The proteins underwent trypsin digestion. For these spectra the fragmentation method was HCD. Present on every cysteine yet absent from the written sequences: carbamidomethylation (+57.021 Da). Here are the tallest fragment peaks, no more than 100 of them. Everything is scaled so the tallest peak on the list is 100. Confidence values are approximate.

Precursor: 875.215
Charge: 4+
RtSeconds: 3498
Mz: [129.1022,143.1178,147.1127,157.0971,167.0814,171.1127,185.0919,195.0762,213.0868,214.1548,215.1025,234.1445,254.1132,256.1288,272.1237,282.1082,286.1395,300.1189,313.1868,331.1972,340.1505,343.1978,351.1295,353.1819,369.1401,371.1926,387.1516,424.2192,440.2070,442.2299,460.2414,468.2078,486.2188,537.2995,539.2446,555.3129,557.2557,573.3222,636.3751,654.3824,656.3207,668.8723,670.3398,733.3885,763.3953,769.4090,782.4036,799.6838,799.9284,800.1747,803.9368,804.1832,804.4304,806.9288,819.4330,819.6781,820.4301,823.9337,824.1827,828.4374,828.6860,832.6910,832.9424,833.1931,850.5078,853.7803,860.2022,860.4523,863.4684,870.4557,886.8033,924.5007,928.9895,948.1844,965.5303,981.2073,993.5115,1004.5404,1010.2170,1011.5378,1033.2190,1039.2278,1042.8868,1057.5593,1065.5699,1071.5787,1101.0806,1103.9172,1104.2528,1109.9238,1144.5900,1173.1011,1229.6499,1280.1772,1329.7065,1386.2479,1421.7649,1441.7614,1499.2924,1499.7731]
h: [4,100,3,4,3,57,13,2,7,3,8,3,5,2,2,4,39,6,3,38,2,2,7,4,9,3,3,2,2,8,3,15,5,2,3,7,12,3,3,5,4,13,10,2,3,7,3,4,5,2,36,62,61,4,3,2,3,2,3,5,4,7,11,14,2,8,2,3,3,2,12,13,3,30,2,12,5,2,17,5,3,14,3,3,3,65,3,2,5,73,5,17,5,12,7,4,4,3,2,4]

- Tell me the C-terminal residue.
  Lysine, K.

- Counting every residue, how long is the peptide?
  The peptide has 33 residues.

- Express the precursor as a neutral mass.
  The expression (m/z − 1.00728) × 4 evaluates to 3496.831 Da.

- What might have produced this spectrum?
  AVDPSSVALVTLGSSKEMLFEGGPRPWILEPSK - secure

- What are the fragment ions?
  129.1022 y1-H2O, 143.1178 a2, 147.1127 y1, 157.0971 y3-H2O++, 167.0814 int PS-H2O, 171.1127 b2, 185.0919 int PS, 213.0868 int DP, 215.1025 int VD, 234.1445 y2, 254.1132 int PSS-H2O, 272.1237 int PSS, 282.1082 int DPS-H2O, 286.1395 b3, 300.1189 int DPS, 313.1868 y3-H2O, 331.1972 y3, 371.1926 int PSSV, 387.1516 int DPSS, 442.2299 y4-H2O, 460.2414 y4, 539.2446 b6-H2O, 555.3129 y5-H2O, 557.2557 b6, 573.3222 y5, 656.3207 b7, 668.8723 y12++, 733.3885 y13++, 763.3953 y20+++, 782.4036 y21+++, 803.9368 y30++++, 804.1832 y30++++ iso1, 804.4304 y30++++ iso2, 806.9288 y14++, 832.6910 y31++++, 832.9424 y31++++ iso1, 833.1931 y31++++ iso2, 853.7803 y23+++, 863.4684 y15++, 886.8033 y24+++, 924.5007 y25+++, 928.9895 y16++, 948.1844 y26+++, 981.2073 y27+++, 993.5115 y17++, 1010.2170 y28+++, 1039.2278 y29+++, 1057.5593 y18++, 1071.5787 y30+++, 1101.0806 y19++, 1109.9238 y31+++, 1144.5900 y20++, 1173.1011 y21++, 1229.6499 y22++, 1280.1772 y23++, 1329.7065 y24++, 1386.2479 y25++, 1421.7649 y26++